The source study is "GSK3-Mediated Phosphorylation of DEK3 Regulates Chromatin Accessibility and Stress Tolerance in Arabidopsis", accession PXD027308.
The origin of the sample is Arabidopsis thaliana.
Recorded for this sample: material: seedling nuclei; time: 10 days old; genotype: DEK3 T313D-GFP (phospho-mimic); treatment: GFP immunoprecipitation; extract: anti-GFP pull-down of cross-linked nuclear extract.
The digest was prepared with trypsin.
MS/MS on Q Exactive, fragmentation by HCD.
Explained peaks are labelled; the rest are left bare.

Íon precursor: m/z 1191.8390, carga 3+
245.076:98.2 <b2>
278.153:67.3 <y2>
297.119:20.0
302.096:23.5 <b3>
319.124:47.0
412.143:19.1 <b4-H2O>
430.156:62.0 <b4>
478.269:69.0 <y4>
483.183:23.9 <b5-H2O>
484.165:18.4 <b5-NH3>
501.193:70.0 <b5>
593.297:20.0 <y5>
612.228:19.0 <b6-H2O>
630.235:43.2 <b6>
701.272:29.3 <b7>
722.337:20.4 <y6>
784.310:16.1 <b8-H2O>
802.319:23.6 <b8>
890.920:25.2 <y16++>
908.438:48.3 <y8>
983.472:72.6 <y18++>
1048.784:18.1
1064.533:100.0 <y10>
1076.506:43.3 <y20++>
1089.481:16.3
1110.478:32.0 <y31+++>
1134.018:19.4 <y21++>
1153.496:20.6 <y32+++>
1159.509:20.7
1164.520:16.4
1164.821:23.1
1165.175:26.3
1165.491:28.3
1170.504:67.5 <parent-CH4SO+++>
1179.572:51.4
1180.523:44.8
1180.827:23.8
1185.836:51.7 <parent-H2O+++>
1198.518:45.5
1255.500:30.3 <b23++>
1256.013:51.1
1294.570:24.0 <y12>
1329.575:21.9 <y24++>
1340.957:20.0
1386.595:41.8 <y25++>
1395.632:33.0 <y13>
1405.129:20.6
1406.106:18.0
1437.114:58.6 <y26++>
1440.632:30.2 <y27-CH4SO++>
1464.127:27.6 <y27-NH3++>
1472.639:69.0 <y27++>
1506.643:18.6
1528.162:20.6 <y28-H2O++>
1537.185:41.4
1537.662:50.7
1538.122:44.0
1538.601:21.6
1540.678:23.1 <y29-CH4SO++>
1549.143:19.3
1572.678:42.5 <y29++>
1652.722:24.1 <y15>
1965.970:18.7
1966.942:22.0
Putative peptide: DEGQAEATNM(ox)DEDADGKKEQTDDGVSVEDTVMK
Probability: 99%
PTMs: oxidation on M10; Formula: C140H225N39O66S2; Error: +1.7 ppm; Bonds covered: 22 of 32